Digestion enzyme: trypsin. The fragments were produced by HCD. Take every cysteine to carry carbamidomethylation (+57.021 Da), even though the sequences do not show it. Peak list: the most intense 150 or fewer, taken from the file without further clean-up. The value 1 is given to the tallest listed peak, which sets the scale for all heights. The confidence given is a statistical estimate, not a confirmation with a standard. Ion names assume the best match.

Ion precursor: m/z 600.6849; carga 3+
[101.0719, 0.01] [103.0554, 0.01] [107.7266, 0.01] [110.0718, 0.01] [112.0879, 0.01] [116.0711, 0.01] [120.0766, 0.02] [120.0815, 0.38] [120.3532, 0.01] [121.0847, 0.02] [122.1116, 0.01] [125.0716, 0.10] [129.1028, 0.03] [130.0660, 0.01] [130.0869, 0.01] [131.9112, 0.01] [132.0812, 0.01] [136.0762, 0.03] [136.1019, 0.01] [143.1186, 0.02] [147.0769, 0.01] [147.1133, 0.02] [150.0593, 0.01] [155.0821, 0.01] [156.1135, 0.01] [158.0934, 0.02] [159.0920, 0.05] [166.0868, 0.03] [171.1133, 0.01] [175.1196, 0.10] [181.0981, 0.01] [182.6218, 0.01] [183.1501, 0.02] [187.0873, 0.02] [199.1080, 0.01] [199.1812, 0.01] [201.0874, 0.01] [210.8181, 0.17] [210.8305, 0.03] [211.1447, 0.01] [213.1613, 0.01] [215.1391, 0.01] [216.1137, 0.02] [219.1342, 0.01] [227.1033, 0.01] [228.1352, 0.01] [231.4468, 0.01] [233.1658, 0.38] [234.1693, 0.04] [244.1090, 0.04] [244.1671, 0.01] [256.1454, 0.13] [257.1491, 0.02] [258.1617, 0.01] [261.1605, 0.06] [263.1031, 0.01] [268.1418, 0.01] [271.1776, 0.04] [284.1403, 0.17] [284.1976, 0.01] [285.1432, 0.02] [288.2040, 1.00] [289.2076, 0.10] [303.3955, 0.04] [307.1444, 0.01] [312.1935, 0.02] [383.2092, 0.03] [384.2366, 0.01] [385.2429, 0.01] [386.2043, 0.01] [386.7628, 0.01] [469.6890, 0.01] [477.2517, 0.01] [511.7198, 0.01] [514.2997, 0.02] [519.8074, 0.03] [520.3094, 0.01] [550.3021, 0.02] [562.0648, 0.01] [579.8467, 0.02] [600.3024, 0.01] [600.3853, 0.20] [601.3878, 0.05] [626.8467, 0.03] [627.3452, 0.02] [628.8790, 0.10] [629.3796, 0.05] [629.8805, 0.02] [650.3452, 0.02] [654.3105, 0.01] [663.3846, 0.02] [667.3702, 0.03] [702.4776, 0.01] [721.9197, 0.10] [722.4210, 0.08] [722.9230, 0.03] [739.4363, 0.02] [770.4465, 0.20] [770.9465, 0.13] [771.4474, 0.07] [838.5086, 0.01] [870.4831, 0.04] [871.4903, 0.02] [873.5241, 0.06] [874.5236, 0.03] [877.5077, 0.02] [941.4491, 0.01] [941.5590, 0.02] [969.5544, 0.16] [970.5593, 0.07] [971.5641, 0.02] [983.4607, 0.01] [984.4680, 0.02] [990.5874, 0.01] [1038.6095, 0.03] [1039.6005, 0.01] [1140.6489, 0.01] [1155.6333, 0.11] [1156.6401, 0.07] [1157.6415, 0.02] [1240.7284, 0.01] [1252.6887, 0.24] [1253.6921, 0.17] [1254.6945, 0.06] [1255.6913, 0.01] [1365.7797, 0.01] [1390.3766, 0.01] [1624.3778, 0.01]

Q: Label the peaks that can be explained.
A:
175.12  y1 +R
288.20  y2 +I
550.30  y4 +FD
663.38  y5 +I
873.52  y7 +PI
628.88  y10^2 +VQR
721.92  y11^2 +W
770.45  y12^2 +P
261.16  b2 +FI
158.09  y1-17
271.18  y2-17
386.20  y3-17
1140.65  y9-17
233.17  a2
183.15  internal-IP-28
211.14  internal-IP
228.14  internal-VQ
256.15  internal-PW-28
263.10  internal-FD
284.14  internal-PW
383.21  internal-PWV
384.24  internal-VQR
667.37  internal-PWVQR
101.07  immonium Q
112.09  immonium R-17
120.08  immonium F
159.09  immonium W
121.08  immonium F iso1
234.17  a2 iso1
257.15  internal-PW-28 iso1
285.14  internal-PW iso1
289.21  y2 iso1
629.38  y10^2 iso1
629.88  y10^2 iso2
722.42  y11^2 iso1
722.92  y11^2 iso2
770.95  y12^2 iso1
771.45  y12^2 iso2
874.52  y7 iso1

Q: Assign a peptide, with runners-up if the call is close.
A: FIPWVQRPIIFDIR, 99%

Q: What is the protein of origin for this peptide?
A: Prohibitin 1 (Phb1, P24156), residues 57 to 70.